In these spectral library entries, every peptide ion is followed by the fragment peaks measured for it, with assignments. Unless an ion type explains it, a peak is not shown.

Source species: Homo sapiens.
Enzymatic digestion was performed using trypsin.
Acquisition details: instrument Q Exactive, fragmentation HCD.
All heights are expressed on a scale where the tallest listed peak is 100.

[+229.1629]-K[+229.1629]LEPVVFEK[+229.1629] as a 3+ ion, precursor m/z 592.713
120.081 (10) immonium F
169.133 (14) int. PV-CO
197.129 (14) int. PV
230.170 (64) tag ion
294.218 (33) b1++
350.760 (27) b2++
376.275 (46) y1
415.281 (100) b3++
463.808 (65) b4++
505.318 (35) y2
513.342 (62) b5++
562.875 (31) b6++
587.428 (19) b1
652.387 (58) y3
751.455 (48) y4
829.555 (23) b3
850.522 (9) y5
947.577 (51) y6
1025.676 (13) b5
Est. probability: 99%

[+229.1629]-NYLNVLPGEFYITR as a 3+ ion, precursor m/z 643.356
120.081 (15) immonium F
136.076 (8) immonium Y
155.082 (9) int. PG
175.119 (17) y1
230.170 (18) tag ion
284.124 (14) int. PGE
334.140 (5) int. GEF
344.214 (14) b1
431.193 (10) int. PGEF
479.282 (7) a2
489.270 (5) b2-H2O
507.277 (42) b2
552.314 (4) y4
594.256 (6) int. PGEFY
620.361 (31) b3
699.383 (13) y5
706.410 (9) a4
734.404 (100) b4
805.478 (8) a5
828.426 (4) y6
833.473 (25) b5
885.448 (16) y7
982.500 (60) y8
Est. probability: 99%

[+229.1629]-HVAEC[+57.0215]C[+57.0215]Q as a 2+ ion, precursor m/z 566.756
133.043 (37) immonium C(cam)
147.076 (22) y1
230.170 (44) tag ion
289.096 (17) y2-H2O
290.080 (21) y2-NH3
307.107 (16) y2
321.068 (3) int. C[+57.0215]C[+57.0215]
333.692 (30) b4++
339.234 (14) a1
367.229 (100) b1
413.707 (5) b5++
438.303 (14) a2
466.298 (79) b2
537.334 (57) b3
638.382 (14) a4
666.377 (72) b4
798.413 (14) a5
826.405 (14) b5
Est. probability: 99%

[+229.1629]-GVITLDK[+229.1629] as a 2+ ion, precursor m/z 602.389
230.170 (100) tag ion
259.197 (6) a1
287.191 (24) b1
358.265 (23) a2
376.275 (67) y1
386.260 (34) b2
471.346 (9) a3
491.302 (13) y2
499.344 (18) b3
600.391 (20) b4
604.387 (8) y3
705.434 (22) y4
713.475 (9) b5
818.520 (10) y5
828.504 (25) b6
Est. probability: 99%